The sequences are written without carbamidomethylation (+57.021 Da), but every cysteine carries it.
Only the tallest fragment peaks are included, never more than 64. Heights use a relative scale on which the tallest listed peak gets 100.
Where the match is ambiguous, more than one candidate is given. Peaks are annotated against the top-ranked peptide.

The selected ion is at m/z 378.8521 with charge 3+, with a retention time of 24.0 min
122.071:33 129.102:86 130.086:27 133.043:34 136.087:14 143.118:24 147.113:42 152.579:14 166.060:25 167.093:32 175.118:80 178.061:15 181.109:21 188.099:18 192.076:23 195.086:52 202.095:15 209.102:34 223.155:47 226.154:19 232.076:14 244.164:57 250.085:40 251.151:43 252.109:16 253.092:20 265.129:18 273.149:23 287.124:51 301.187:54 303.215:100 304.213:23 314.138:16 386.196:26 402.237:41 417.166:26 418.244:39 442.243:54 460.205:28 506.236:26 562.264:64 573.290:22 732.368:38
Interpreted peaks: 147.113: y1 +K | 244.164: y2 +P | 301.187: y3 +G | 402.237: y4 +T | 562.264: y5 +C | 732.368: y7 +GL | 209.102: b2 +AH | 202.095: b4^2 +GH | 460.205: b5 +G | 573.290: b6 +L | 129.102: y1-18 | 130.086: y1-17 | 226.154: y2-18 | 181.109: a2 | 252.109: GHG internal | 133.043: immonium C(cam)
Candidates, best first:
1. AHGHGLCTGPK: probable, 95%
Modified residues: only the fixed ones; Molecular formula: C47H75N17O14S; Monoisotopic mass: 1133.5400 Da; Mass error: -4.9 ppm; Share of listed intensity explained: 40%; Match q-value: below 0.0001; Order taken from the database: A1-H2, G3-H4

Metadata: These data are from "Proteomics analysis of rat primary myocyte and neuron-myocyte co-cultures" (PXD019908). Sampled organism(s): Rattus norvegicus. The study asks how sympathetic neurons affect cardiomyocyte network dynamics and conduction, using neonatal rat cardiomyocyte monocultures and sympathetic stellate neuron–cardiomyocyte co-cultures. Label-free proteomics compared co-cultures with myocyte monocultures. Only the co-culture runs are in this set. For digestion, trypsin was used. Instrument for these spectra: Q Exactive.